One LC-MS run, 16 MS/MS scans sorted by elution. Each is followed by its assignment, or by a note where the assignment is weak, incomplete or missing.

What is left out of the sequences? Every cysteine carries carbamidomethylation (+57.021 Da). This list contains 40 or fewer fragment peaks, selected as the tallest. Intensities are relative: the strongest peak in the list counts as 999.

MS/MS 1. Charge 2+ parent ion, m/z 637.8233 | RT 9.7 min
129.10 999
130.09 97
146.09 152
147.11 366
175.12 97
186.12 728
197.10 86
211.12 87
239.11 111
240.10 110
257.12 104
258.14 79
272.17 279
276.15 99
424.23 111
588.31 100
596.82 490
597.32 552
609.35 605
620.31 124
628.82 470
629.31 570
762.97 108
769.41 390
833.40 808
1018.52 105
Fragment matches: y(1)-H2O at 129.10; y(1)-NH3 at 130.09; y(1) at 147.11; b(2)-H2O at 239.11; b(2)-NH3 at 240.10; b(2) at 257.12; y(2)-H2O at 258.14; y(2) at 276.15; b(4)-H2O at 424.23; precursor-H2O++ at 628.82; precursor-NH3++ at 629.31; y(7)-CH4SO at 769.41; y(7) at 833.40; y(9) at 1018.52
Call: QQGKPEAM(+15.99)LEK
Estimated confidence: 90%
Calculated monoisotopic mass: 1273.6336 Da
Precursor mass error: -1.2 ppm
Protein match: Elongation factor Ts (tsf, Q1D1I0)

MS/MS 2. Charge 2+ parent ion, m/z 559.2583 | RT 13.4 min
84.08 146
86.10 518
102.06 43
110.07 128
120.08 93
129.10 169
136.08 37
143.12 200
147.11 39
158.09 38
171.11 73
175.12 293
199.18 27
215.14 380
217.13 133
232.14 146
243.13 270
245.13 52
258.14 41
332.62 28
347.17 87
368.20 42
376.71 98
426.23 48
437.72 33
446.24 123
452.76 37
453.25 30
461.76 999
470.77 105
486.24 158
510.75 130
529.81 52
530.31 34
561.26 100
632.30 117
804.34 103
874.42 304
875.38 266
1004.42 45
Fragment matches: L/I immonium at 86.10; E immonium at 102.06; y(1)-NH3 at 158.09; y(1) at 175.12; a(2) at 215.14; b(2) at 243.13; y(4) at 446.24; y(5) at 561.26; y(6) at 632.30; y(8) at 804.34; y(9) at 875.38; y(10) at 1004.42
Call: LEAGDADAAER
Estimated confidence: 99%
Calculated monoisotopic mass: 1116.5047 Da
Precursor mass error: -2.4 ppm
Protein match: Tetratricopeptide repeat protein (MXAN_4561, Q1D3P4)

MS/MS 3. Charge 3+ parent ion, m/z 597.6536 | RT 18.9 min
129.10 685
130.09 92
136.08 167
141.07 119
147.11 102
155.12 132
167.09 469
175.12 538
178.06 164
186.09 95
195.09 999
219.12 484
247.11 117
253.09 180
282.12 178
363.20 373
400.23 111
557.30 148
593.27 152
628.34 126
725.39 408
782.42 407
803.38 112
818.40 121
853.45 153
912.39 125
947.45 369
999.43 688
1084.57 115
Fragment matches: y(1) at 175.12; y(7)++ at 363.20; y(5) at 557.30; y(6) at 628.34; y(7) at 725.39; y(8) at 782.42; y(9) at 853.45
Call: KTKPGSGPGQAGPAGDLPR
Estimated confidence: 90%
Calculated monoisotopic mass: 1789.9435 Da
Precursor mass error: -2.5 ppm
Protein match: Transcriptional regulator, MarR family (MXAN_6486, Q1CYB5)

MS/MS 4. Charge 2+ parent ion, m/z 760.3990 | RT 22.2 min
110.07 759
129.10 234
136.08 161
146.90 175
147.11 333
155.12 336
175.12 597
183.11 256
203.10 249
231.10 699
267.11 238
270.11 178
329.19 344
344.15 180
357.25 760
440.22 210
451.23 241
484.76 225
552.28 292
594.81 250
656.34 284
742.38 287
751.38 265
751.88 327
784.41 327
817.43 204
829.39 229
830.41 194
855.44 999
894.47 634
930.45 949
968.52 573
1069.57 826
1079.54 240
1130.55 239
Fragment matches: H immonium at 110.07; y(1) at 175.12; int. EH at 267.11; y(3) at 329.19; y(4)-NH3 at 440.22; b(4) at 451.23; y(9)++ at 484.76; b(5) at 552.28; y(11)-H2O++ at 594.81; y(6) at 656.34; precursor-H2O++ at 751.38; precursor-NH3++ at 751.88; y(7) at 784.41; y(8) at 855.44; y(9) at 968.52; y(10) at 1069.57
Call: ALEHTLAQAQQPGR
Estimated confidence: 90%
Calculated monoisotopic mass: 1518.7903 Da
Precursor mass error: -4.5 ppm

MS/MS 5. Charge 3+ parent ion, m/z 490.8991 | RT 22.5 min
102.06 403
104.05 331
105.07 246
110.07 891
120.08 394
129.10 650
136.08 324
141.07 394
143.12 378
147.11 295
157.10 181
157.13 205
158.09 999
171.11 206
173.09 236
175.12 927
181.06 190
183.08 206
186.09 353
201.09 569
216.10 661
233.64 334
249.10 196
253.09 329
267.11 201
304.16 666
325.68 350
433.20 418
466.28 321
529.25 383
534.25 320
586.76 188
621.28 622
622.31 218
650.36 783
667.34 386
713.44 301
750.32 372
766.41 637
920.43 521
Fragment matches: E immonium at 102.06; H immonium at 110.07; int. GL-CO at 143.12; a(2) at 158.09; int. GL at 171.11; y(1) at 175.12; b(2) at 186.09; int. DH at 253.09; y(2) at 304.16; y(3) at 433.20; y(9)++ at 529.25; y(4) at 534.25; y(10)++ at 586.76; y(5) at 621.28; y(6) at 750.32; y(8) at 920.43
Call: NAIDHGLESTEER
Estimated confidence: 99%
Calculated monoisotopic mass: 1469.6746 Da
Precursor mass error: +0.6 ppm
Protein match: histidine kinase (cheA4, Q1D8X0)

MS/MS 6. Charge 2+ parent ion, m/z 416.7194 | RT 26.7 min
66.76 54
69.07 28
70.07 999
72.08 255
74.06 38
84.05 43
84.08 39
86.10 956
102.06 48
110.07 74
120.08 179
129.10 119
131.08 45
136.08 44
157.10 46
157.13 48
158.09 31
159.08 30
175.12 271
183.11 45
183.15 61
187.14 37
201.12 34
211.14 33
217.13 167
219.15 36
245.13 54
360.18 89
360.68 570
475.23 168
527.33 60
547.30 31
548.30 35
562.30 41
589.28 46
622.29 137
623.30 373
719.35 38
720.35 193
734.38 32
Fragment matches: P immonium at 70.07; V immonium at 72.08; E-H2O immonium at 84.05; E immonium at 102.06; F immonium at 120.08; a(2) at 129.10; b(2) at 157.10; y(1)-NH3 at 158.09; y(1) at 175.12; y(5) at 547.30
Call: GVEPFAGR
Estimated confidence: 55%
Next best: IPFGNER 10%; something unlisted 35%
Different peptides fit this precursor.

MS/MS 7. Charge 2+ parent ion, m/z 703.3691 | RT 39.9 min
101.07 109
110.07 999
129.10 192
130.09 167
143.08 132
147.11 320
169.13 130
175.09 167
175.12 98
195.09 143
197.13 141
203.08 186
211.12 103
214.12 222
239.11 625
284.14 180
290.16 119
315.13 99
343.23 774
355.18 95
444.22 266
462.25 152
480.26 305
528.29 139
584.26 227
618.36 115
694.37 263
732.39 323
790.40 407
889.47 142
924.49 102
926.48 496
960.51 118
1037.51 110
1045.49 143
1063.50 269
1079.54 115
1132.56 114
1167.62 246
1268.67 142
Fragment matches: Q immonium at 101.07; H immonium at 110.07; y(1)-H2O at 129.10; y(1)-NH3 at 130.09; y(1) at 147.11; int. PV-CO at 169.13; int. PV at 197.13; a(2) at 211.12; b(2) at 239.11; y(3) at 343.23; b(4)-H2O at 462.25; b(4) at 480.26; int. PEELD at 584.26; precursor-H2O++ at 694.37; y(8) at 926.48; y(9)-NH3 at 1037.51; b(9)-H2O at 1045.49; b(9) at 1063.50; y(10) at 1167.62; y(11) at 1268.67
Call: HTLQPEELDPVK
Estimated confidence: 90%
Calculated monoisotopic mass: 1404.7249 Da
Precursor mass error: -0.9 ppm
Protein match: Uncharacterized protein (MXAN_0144, Q1DFZ6)

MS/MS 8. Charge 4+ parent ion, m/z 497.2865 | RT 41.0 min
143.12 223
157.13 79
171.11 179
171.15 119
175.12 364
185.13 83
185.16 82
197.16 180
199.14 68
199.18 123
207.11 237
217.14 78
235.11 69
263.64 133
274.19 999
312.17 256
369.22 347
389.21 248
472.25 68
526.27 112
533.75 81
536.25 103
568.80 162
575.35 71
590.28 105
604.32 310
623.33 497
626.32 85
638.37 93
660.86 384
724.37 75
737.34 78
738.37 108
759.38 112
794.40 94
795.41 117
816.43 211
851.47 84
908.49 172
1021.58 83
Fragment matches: int. LG-CO at 143.12; int. AL-CO at 157.13; int. LG at 171.11; y(1) at 175.12; int. AL at 185.13; y(4)++ at 263.64; y(2) at 274.19; y(5)++ at 312.17; y(3) at 389.21; y(4) at 526.27; b(12)++ at 575.35; y(5) at 623.33; y(6) at 724.37; y(16)++ at 816.43
Call: KILGALRPAGDGLTPHDVR
Estimated confidence: 90%
Calculated monoisotopic mass: 1985.1170 Da
Precursor mass error: -0.1 ppm
Protein match: aspartate-semialdehyde dehydrogenase (asd, Q1D7W5)

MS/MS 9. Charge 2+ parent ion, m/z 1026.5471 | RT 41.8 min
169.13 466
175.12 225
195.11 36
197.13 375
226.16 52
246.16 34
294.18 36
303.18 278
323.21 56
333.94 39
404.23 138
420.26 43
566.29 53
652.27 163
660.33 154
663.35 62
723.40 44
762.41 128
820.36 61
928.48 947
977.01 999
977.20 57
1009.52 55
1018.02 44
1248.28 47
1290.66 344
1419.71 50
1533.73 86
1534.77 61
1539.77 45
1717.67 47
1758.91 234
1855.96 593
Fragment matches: a(2) at 169.13; y(1) at 175.12; int. PP at 195.11; b(2) at 197.13; int. PK at 226.16; b(3) at 294.18; int. PPK at 323.21; int. PPPK at 420.26; int. PPKNE at 566.29; y(6) at 660.33; int. PPPKNE at 663.35; b(7) at 762.41; y(17)++ at 928.48; y(18)++ at 977.01; precursor-NH3++ at 1018.02; y(12) at 1290.66; y(13) at 1419.71; y(16) at 1758.91; y(17) at 1855.96
Call: VPPPKNEPVLSYAPGTTER
Estimated confidence: 90%
Calculated monoisotopic mass: 2051.0688 Da
Precursor mass error: +5.3 ppm
Protein match: L-glutamate gamma-semialdehyde dehydrogenase (pruA, Q1CZZ5)

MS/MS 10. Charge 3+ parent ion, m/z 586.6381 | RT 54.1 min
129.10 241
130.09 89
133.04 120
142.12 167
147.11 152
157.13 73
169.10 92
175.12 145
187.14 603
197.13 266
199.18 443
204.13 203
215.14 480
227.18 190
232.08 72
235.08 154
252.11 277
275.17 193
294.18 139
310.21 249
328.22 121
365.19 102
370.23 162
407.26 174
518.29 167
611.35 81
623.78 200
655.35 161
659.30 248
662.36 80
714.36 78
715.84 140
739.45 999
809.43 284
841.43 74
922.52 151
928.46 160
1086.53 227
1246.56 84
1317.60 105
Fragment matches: y(1)-H2O at 129.10; y(1)-NH3 at 130.09; C(cam) immonium at 133.04; y(1) at 147.11; a(2) at 187.14; b(2)-H2O at 197.13; int. IL-CO at 199.18; y(2) at 204.13; b(2) at 215.14; int. IL at 227.18; int. AC at 232.08; y(3) at 275.17; b(3)-H2O at 310.21; b(3) at 328.22; y(6) at 518.29; y(12)++ at 623.78; y(7) at 655.35; y(13)++ at 659.30; y(14)++ at 715.84; y(8) at 841.43; y(9) at 928.46; y(11) at 1086.53; y(12) at 1246.56; y(13) at 1317.60
Call: ITILACGTSWHSGVAGK
Estimated confidence: 99%
Calculated monoisotopic mass: 1756.8930 Da
Precursor mass error: -0.3 ppm
Protein match: Glutamine--fructose-6-phosphate aminotransferase [isomerizing] (glmS, A0AAE6FX39)

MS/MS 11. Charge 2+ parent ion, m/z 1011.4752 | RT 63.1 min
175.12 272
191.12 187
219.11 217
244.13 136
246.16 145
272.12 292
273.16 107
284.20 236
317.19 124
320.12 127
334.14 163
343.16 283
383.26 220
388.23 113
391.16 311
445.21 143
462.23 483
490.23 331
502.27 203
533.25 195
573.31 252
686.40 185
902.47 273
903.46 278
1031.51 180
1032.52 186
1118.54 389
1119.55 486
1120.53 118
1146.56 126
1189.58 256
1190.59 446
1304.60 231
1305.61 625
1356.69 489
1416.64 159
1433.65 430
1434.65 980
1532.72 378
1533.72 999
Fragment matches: y(1) at 175.12; a(2) at 191.12; b(2) at 219.11; y(2) at 246.16; int. DGV at 272.12; y(3) at 317.19; int. FDG at 320.12; b(3) at 334.14; y(4) at 388.23; b(4) at 391.16; a(5) at 462.23; b(5) at 490.23; y(5) at 502.27; y(6) at 573.31; y(7) at 686.40; y(9) at 902.47; y(9) iso1 at 903.46; y(10) at 1031.51; y(10) iso1 at 1032.52; y(11) at 1118.54; y(11) iso1 at 1119.55; y(12) at 1189.58; y(13) at 1304.60; y(14) at 1433.65; y(15) at 1532.72
Call: AFDGVVEDASESELANAAAR
Estimated confidence: 99%
Calculated monoisotopic mass: 2020.9338 Da
Precursor mass error: +1.0 ppm
Protein match: Threonine synthase (thrC, Q1D6W7)

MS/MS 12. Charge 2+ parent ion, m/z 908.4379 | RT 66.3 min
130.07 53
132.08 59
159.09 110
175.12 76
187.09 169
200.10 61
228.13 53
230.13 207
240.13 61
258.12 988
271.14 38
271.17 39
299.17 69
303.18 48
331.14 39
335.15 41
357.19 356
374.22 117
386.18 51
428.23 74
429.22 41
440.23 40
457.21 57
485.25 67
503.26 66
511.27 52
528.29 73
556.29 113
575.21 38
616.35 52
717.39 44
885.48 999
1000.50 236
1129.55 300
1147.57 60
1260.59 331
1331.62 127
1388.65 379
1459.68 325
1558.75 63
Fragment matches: W immonium at 159.09; y(1) at 175.12; int. AGA at 200.10; int. VAG at 228.13; a(2) at 230.13; b(2) at 258.12; int. VAGA at 299.17; y(3) at 303.18; int. AGAM at 331.14; b(3) at 357.19; y(4) at 374.22; b(4) at 428.23; b(5) at 485.25; y(5) at 503.26; a(6) at 528.29; b(6) at 556.29; y(6) at 616.35; y(7) at 717.39; y(9) at 885.48; y(10) at 1000.50; y(11) at 1129.55; y(12) at 1260.59; y(13) at 1331.62; y(14) at 1388.65; y(15) at 1459.68; y(16) at 1558.75
Call: AWVAGAMEDPATLEAGAR
Estimated confidence: 99%
Calculated monoisotopic mass: 1814.8621 Da
Precursor mass error: -0.5 ppm
Protein match: Acyl-CoA dehydrogenase (MXAN_3978, Q1D5B5)

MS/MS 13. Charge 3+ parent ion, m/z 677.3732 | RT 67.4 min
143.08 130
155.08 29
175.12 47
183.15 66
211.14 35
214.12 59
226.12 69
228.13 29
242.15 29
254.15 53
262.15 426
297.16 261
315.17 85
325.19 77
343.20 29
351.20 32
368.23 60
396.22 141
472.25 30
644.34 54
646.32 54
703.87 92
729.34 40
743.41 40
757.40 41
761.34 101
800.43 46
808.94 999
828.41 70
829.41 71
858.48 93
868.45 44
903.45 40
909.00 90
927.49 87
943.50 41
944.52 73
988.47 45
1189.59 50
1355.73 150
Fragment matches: b(2) at 143.08; y(1) at 175.12; int. PI-CO at 183.15; int. PI at 211.14; b(3) at 214.12; y(2) at 262.15; b(4)-H2O at 297.16; b(4) at 315.17; int. AATV at 343.20; b(5)-H2O at 396.22; y(13)++ at 703.87; y(15)-NH3++ at 800.43; y(15)++ at 808.94; y(16)++ at 858.48; y(9) at 903.45; y(17)++ at 909.00; y(18)++ at 944.52; y(11)-NH3 at 1189.59
Call: AAATVPITVFRPSSVVGDSR
Estimated confidence: 90%
Calculated monoisotopic mass: 2029.0956 Da
Precursor mass error: +1.0 ppm
Protein match: Thioester reductase (TE) domain-containing protein (MXAN_3020, Q1D7Z4)

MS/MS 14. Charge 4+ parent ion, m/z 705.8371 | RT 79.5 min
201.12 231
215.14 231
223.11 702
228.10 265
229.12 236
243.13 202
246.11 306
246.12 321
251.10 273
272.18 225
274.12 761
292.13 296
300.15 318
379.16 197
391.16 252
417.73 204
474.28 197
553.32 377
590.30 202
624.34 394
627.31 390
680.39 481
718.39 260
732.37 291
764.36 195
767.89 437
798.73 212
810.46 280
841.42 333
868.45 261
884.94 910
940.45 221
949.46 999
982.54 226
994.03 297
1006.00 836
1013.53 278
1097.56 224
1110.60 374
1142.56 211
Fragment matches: int. TV at 201.12; int. LE-CO at 215.14; int. SY-CO at 223.11; b(3)-H2O at 228.10; int. LE at 243.13; b(3) at 246.11; int. SW-CO at 246.12; int. SY at 251.10; int. SW at 274.12; int. YQ at 292.13; int. SYQ at 379.16; b(4)-H2O at 391.16; y(4) at 553.32; y(17)+++ at 590.30; y(14)++ at 732.37; y(15)++ at 767.89; y(7) at 810.46; y(16)++ at 841.42; y(17)++ at 884.94; y(18)-H2O++ at 940.45; y(18)++ at 949.46; y(9) at 982.54; y(19)++ at 1006.00; y(11) at 1110.60; y(21)++ at 1142.56
Call: SASYQSWLESFASEHGATAGTVHLQR
Estimated confidence: 99%
Calculated monoisotopic mass: 2819.3263 Da
Precursor mass error: -2.5 ppm
Protein match: GAF domain-containing protein (MXAN_3134, Q1D7N6)

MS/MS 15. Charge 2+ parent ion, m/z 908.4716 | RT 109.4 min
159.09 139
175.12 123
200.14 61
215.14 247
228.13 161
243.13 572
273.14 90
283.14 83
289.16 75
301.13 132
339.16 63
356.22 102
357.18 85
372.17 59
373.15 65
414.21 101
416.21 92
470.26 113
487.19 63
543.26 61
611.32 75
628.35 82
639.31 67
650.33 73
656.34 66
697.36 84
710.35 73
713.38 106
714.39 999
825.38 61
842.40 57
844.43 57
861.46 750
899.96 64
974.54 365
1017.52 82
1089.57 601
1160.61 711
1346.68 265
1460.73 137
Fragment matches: W immonium at 159.09; y(1) at 175.12; int. LN-CO at 200.14; a(2) at 215.14; int. LN at 228.13; b(2) at 243.13; int. NW-CO at 273.14; y(2) at 289.16; int. NW at 301.13; int. ELN-H2O at 339.16; b(3) at 356.22; int. ELN at 357.18; int. NWA at 372.17; int. WAD at 373.15; int. LNW at 414.21; b(4) at 470.26; int. NWAD at 487.19; int. ELNW at 543.26; a(5) at 628.35; b(5)-NH3 at 639.31; b(5) at 656.34; y(6)-NH3 at 697.36; b(6)-NH3 at 710.35; y(6) at 714.39; b(7)-NH3 at 825.38; b(7) at 842.40; y(7)-NH3 at 844.43; y(7) at 861.46; precursor-NH3++ at 899.96; y(8) at 974.54; y(9) at 1089.57; y(10) at 1160.61; y(11) at 1346.68; y(12) at 1460.73
Call: LELNWADIFPTNLNR
Estimated confidence: 99%
Calculated monoisotopic mass: 1814.9315 Da
Precursor mass error: -1.6 ppm
Protein match: Uncharacterized protein (MXAN_3953, Q1D5E0)

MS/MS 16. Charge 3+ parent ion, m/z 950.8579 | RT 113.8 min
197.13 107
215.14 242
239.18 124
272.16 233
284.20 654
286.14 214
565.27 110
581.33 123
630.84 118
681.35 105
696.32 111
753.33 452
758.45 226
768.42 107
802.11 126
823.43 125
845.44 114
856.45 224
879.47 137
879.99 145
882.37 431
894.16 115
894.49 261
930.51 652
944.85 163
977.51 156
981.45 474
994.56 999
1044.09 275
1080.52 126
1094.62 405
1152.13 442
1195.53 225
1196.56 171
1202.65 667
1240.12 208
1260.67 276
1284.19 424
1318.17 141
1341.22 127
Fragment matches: b(3) at 284.20; int. DVA at 286.14; y(15)++ at 758.45; b(8)-H2O at 845.44; y(17)++ at 879.99; y(25)+++ at 894.16; y(25)+++ iso1 at 894.49; y(18)++ at 930.51; precursor-H2O+++ at 944.85; y(19)++ at 994.56; y(20)++ at 1044.09; y(21)++ at 1094.62; y(22)++ at 1152.13; y(23)++ at 1202.65; b(24)++ at 1260.67; y(24)++ at 1284.19
Call: GLLYTDTVKTQDVASFVAGLLGNRVGR
Estimated confidence: 90%
Calculated monoisotopic mass: 2849.5399 Da
Precursor mass error: +4.2 ppm
Protein match: Aminopeptidase (MXAN_6822, Q1CXD4)

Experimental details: Organism of origin: Myxococcus xanthus DK 1622. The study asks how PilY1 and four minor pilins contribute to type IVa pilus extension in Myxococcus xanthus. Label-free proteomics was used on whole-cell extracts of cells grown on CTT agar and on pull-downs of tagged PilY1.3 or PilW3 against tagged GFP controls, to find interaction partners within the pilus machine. Conditions of this sample: strain: DK1622 derivative. enzyme=trypsin. For these measurements the instrument was Q Exactive.